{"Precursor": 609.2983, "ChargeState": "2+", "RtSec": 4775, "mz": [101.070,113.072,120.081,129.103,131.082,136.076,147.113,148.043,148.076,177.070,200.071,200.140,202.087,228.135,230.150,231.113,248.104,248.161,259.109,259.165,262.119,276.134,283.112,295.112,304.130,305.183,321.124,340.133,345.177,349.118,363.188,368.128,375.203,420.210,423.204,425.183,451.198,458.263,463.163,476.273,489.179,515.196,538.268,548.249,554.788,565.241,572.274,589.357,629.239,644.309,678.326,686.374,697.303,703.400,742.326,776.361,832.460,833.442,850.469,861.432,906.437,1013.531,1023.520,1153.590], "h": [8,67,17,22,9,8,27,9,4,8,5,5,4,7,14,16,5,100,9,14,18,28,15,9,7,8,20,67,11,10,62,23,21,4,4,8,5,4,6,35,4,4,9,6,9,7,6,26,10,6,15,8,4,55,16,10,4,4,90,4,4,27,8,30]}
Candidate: [+57.0215]-M[+15.9949]YFNLIDTK
Estimated confidence: 90%
Not ruled out: none close
Molecular formula: C55H84N12O17S; Theoretical neutral mass: 1216.5798 Da; Precursor error: +1.8 ppm; Bond coverage: 8 of 8; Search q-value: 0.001; Precursor neutral mass: 1216.582 Da; Residues the ladder does not order: none
Peak assignments: 147.113 = y1, 248.161 = y2, 363.188 = y3, 476.273 = y4, 589.357 = y5, 703.400 = y6, 850.469 = y7, 1013.531 = y8, 368.128 = b2, 515.196 = b3, 629.239 = b4, 742.326 = b5, 129.103 = y1-H2O, 230.150 = y2-H2O, 345.177 = y3-H2O, 458.263 = y4-H2O, 686.374 = y6-NH3, 832.460 = y7-H2O, 833.442 = y7-NH3, 304.130 = b2-CH4SO, 451.198 = b3-CH4SO, 565.241 = b4-CH4SO, 678.326 = b5-CH4SO, 906.437 = b7-CH4SO, 177.070 = a1, 340.133 = a2, 200.140 = internal-NL-CO, 228.135 = internal-NL, 262.119 = internal-FN, 375.203 = internal-FNL, 425.183 = internal-YFN, 538.268 = internal-YFNL, 120.081 = immonium F, 136.076 = immonium Y

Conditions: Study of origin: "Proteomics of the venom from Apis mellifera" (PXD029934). The sample analysed here came from Apis mellifera. Sample conditions: material: crude venom. Peptides were generated by digestion with trypsin. MS used: Q Exactive HF-X.